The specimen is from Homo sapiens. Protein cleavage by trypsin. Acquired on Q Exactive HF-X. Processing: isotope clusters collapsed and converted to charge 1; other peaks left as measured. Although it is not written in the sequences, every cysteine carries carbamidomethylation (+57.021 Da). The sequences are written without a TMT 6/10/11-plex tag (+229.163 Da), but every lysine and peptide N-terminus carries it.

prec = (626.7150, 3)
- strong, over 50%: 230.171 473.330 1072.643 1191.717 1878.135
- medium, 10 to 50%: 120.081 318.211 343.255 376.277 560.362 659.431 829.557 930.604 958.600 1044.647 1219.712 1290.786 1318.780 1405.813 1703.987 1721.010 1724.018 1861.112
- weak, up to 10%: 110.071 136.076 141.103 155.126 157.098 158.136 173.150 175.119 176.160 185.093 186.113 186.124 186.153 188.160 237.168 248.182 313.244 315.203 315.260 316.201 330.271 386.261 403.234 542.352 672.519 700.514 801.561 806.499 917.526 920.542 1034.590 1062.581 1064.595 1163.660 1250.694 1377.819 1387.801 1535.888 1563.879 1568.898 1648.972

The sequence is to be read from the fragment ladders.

Converting the precursor at m/z 626.7150 (3+) to neutral mass gives 1877.123 Da.

From a start of water plus a proton (19.018), the y ions read from the C-terminal end:
y1 376.277: +357.259 = K(+229.16)
y2 473.330: +97.053 = P
y3 560.362: +87.032 = S
y4 659.431: +99.069 = V
y5 806.499: +147.068 = F
y6 920.542: +114.043 = N
y? 1535.888: +615.346 = a gap of unknown composition
Between the last y ion and the whole peptide (MH+): 342.24 = L/I with the terminal +229.16

b fragments, read from the N-terminus, starting with one proton (1.007):
b1 343.255: +342.248 = L/I with the terminal +229.16
b2 700.514: +357.259 = K(+229.16)
b3 829.557: +129.043 = E
b4 958.600: +129.043 = E
b5 1072.643: +114.043 = N
b6 1219.712: +147.069 = F
b7 1318.780: +99.068 = V
b8 1405.813: +87.033 = S
End of the b ladder to MH+ - H2O: 454.31 = a gap, perhaps K(+229.16) + P

It matches IKEENFVSPK, which is 1877.123 Da by calculation. The masses do not tell L from I, so that choice is not read from the ladders.

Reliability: 0.99
Explained peaks: y1 = 376.277, y2 = 473.330, y2²⁺ = 237.168, y3 = 560.362, y4 = 659.431, y5 = 806.499, y6 = 920.542, y9 = 1535.888, b1 = 343.255, b2 = 700.514, b3 = 829.557, b4 = 958.600, b5 = 1072.643, b6 = 1219.712, b7 = 1318.780, b8 = 1405.813, y3-H2O = 542.352, b8-H2O = 1387.801, a1 = 315.260, a2 = 672.519, a3 = 801.561, a4 = 930.604, a5 = 1044.647, a6 = 1191.717, a7 = 1290.786, a8 = 1377.819, prec = 1878.135, int SP-CO = 157.098, int SP = 185.093, imm. F = 120.081, tag ion = 230.171